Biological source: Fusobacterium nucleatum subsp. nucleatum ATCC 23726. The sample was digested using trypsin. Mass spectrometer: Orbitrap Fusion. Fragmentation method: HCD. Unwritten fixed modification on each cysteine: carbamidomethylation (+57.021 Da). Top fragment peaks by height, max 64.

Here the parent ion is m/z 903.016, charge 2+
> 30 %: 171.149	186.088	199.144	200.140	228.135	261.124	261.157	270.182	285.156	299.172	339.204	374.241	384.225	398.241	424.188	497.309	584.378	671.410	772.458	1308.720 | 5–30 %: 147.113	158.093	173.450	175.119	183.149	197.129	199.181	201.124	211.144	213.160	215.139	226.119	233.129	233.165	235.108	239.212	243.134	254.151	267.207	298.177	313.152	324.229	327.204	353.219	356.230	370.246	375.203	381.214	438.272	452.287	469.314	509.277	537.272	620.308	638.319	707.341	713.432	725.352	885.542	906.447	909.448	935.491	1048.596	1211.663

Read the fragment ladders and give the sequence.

The precursor at m/z 903.016, charge 2+, has a neutral mass of 1804.017 Da.

Stepping through the y ions from the C-terminus, beginning from water plus a proton (19.018):
y1 147.113: +128.095 = K
y2 261.157: +114.044 = N
y3 374.241: +113.084 = L/I
y5 584.378: +210.137 = a gap consistent with L/I + P
y6 671.410: +87.032 = S
y7 772.458: +101.048 = T
y8 885.542: +113.084 = L/I
y9 1048.596: +163.054 = Y
y10 1211.663: +163.067 = Y
y11 1308.720: +97.057 = P
Between the last y ion and the whole peptide (MH+): 496.30 = a gap, left open

Take a proton (1.007) as the start and read the b series from the N-terminus:
b2 199.144: +198.137 = maybe V + V
b3 270.182: +71.038 = A
b4 384.225: +114.043 = N
b5 497.309: +113.084 = L/I

Together the steps give [gap 198.137]ANLPYYLTS[gap 210.137]LNK, with each open stretch written as its mass. L = Leu or Ile.

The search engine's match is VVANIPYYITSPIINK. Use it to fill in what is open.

The gap of 198.137 is VV, calculated 198.137.
The gap of 210.137 is PI, calculated 210.137.
The peptide's calculated mass is 1804.013 Da.

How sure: 0.99
Identified fragments: 147.113 (y1); 158.093 (int AN-CO); 171.149 (a2); 183.149 (int IP-CO); 186.088 (int AN); 197.129 (int IT-H2O); 199.144 (b2); 200.140 (int NI-CO); 211.144 (int IP); 215.139 (int IT); 228.135 (int NI); 233.129 (int PY-CO); 261.124 (int PY); 261.157 (y2); 270.182 (b3); 285.156 (int VAN); 298.177 (int SPI); 299.172 (int ANI); 324.229 (int PII); 356.230 (y3-H2O); 374.241 (y3); 384.225 (b4); 398.241 (int VANI); 424.188 (int PYY); 438.272 (int PIIN); 469.314 (y4-H2O); 497.309 (b5); 537.272 (int IPYY); 584.378 (y5); 638.319 (int PYYIT); 671.410 (y6); 725.352 (int PYYITS); 772.458 (y7); 885.542 (y8); 1048.596 (y9); 1211.663 (y10); 1308.720 (y11)